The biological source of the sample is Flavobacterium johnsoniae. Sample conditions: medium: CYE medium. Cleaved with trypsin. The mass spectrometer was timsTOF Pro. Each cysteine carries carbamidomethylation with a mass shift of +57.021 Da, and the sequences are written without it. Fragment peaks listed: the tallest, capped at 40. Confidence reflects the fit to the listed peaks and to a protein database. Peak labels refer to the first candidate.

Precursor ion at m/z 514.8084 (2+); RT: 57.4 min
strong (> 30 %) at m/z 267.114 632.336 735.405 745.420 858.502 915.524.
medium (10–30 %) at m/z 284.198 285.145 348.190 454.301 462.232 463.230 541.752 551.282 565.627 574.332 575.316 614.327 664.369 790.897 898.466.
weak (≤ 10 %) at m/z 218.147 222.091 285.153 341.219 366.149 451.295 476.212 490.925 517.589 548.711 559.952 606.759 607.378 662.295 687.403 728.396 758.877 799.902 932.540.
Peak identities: [(284.198, "b3"), (341.219, "int(GILG)"), (348.190, "y4"), (454.301, "b5"), (462.232, "y5"), (575.316, "y6"), (614.327, "y7-H2O"), (632.336, "y7"), (728.396, "y8-NH3"), (745.420, "y8"), (858.502, "y9"), (915.524, "y10")]
Candidates:
1. IGILGLNGSGK - very high, 99%
PTMs: none
Mass error: -0.3 ppm
Cleavages seen: 7 of 10
Source protein: Energy-dependent translational throttle protein EttA (ettA, A0A1M5SNN9)
Organism: Flavobacterium johnsoniae
Likely co-fragmented peptide: MYALAFDAK/2 at m/z 515.26, with b3 366.149, y5 551.282, y6 664.369, y7 735.405, y8 898.466